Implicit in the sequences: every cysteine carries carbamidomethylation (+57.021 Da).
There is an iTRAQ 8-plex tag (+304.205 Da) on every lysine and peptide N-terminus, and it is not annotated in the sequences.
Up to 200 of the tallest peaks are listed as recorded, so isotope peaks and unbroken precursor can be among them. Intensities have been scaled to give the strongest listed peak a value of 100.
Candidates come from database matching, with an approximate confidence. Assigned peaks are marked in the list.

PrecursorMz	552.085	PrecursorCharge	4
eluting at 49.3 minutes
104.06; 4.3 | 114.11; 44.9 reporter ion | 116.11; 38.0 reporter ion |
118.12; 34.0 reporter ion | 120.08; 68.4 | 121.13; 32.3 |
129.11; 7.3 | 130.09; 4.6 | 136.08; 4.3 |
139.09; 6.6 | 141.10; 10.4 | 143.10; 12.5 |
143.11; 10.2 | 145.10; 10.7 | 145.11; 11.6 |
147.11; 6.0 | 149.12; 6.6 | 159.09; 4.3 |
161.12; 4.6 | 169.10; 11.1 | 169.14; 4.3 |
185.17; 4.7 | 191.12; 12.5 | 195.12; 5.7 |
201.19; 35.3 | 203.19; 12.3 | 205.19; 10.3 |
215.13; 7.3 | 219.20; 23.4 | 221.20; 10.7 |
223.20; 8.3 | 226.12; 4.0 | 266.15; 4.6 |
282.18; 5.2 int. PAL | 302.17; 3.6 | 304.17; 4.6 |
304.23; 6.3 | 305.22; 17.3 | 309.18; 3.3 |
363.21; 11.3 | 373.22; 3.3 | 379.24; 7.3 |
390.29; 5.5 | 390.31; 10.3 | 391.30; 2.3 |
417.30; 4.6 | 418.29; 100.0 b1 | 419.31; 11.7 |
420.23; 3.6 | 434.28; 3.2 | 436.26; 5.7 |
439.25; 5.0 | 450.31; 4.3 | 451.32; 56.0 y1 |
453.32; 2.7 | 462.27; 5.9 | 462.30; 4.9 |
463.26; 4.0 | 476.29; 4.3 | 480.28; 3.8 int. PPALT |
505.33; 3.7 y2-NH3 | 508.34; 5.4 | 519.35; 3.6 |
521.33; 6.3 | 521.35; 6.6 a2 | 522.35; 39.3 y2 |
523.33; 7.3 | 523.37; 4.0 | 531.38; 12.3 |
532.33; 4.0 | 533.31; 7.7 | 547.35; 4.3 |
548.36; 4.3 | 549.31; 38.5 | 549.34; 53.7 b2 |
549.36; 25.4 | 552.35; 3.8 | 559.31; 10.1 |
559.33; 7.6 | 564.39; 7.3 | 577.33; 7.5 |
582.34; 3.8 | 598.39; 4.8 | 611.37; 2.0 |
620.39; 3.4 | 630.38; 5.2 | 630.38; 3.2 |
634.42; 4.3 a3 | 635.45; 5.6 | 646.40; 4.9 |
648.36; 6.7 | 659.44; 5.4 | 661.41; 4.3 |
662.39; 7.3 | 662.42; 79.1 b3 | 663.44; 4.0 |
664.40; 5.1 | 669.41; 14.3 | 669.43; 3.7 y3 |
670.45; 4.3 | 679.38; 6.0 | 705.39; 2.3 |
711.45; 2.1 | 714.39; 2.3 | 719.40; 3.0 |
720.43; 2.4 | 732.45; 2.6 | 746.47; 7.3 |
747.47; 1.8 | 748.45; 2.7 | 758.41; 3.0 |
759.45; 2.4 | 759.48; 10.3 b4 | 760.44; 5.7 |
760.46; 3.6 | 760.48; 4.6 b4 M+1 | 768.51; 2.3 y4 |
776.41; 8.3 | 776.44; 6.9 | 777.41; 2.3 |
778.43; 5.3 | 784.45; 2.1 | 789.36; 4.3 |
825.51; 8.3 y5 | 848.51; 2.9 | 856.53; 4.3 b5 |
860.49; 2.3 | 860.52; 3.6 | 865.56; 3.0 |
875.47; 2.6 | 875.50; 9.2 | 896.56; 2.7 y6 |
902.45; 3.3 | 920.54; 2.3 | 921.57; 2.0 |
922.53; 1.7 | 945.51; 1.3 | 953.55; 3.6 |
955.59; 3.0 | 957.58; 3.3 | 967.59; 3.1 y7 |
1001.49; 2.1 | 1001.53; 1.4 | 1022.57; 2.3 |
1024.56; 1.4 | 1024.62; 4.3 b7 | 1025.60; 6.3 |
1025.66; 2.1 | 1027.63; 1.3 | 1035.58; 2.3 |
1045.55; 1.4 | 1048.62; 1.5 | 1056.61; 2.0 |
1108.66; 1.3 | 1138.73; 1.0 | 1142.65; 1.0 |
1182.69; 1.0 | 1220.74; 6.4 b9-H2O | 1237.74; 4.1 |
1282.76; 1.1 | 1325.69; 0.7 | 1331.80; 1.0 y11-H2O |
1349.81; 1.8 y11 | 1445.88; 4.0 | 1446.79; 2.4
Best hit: LMLPPPALTAAGVFAK (99%)
Modifications: only the fixed ones | Molecular formula: C90[13C]14H173N23[15N]2O24S | Share of listed intensity explained: 37% | Backbone bonds with an ion: 13 of 15 | Protein: DNA ligase (LIG1, A0ABI7Y530) | Position in protein: 412-427 | Taxon: Felis catus | Order taken from the database: P6-A7, L8-T9

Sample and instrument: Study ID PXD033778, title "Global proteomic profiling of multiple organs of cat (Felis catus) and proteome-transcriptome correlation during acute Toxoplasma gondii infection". Material from Felis catus was analysed. The sample: time: 7 days post-infection. Digestion was done with trypsin. The data come from TripleTOF 5600.